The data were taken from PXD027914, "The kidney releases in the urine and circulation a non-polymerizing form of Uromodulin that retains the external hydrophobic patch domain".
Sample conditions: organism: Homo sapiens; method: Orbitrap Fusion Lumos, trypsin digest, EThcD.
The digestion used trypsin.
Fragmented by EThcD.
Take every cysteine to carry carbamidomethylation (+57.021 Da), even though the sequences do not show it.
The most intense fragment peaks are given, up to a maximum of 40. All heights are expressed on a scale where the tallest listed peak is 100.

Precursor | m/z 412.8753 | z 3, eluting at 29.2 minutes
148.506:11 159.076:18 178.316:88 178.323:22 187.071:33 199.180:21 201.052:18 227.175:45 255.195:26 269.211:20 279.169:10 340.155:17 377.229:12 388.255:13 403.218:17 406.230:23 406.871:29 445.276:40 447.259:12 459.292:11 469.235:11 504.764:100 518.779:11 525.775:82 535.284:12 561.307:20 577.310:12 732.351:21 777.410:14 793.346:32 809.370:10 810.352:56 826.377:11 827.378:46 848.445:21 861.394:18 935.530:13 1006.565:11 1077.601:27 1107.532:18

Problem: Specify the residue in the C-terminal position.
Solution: Lysine, i.e. K.

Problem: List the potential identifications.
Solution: GELKDGDEVFK
Estimated probability: 0.99

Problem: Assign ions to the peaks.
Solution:
159.08  a2
187.07  b2
279.17  z2+H
377.23  z3
406.87  parent-H2O+++
445.28  c4
469.24  y8++
525.78  y9++
732.35  c7
793.35  z7
809.37  y7
861.39  c8
1107.53  c10

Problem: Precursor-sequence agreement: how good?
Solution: theoretical_mz=412.8751; error=+0.6 ppm.

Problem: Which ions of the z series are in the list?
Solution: z3 and z7.

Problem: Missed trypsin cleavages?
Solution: 1, after K4.